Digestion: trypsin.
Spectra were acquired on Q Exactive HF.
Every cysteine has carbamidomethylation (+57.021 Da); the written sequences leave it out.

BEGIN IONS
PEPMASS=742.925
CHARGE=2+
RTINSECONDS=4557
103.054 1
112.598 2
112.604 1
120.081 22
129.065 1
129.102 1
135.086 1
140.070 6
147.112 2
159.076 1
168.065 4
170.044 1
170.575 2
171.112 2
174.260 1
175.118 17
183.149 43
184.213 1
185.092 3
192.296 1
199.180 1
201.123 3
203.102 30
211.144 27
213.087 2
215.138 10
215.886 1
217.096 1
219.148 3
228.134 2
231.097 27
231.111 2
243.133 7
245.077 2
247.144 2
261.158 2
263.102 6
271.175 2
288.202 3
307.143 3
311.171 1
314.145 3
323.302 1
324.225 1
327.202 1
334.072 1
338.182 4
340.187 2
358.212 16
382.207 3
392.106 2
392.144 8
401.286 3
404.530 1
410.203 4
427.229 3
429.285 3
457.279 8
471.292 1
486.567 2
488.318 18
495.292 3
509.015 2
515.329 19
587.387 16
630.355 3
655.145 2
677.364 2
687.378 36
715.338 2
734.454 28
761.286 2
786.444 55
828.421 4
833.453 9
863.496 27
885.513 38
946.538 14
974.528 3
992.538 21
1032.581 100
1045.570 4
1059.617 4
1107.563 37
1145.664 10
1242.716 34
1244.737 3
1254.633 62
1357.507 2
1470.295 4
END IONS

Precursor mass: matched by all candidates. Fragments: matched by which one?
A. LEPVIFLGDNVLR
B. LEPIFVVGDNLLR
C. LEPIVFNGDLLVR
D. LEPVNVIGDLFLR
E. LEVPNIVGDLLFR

Final answer: B, LEPIFVVGDNLLR.

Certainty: near certain
Ion assignments:
- 175.118: y1
- 288.202: y2
- 401.286: y3
- 515.329: y4
- 630.355: y5
- 687.378: y6
- 786.444: y7
- 885.513: y8
- 1032.581: y9
- 1145.664: y10
- 1242.716: y11
- 243.133: b2
- 340.187: b3
- 271.175: y2-NH3
- 215.138: a2
- 183.149: int PI-CO
- 211.144: int PI
- 219.148: int FV-CO
- 228.134: int NL
- 247.144: int FV
- 261.158: int IF
- 358.212: int PIF
- 457.279: int PIFV
- 120.081: imm F
Probably mixed in: TEFDEEFVSLLR/2 at m/z 742.87, with b2 231.097, y4 488.318, y5 587.387, y6 734.454, y7 863.496, y8 992.538, y9 1107.563, y10 1254.633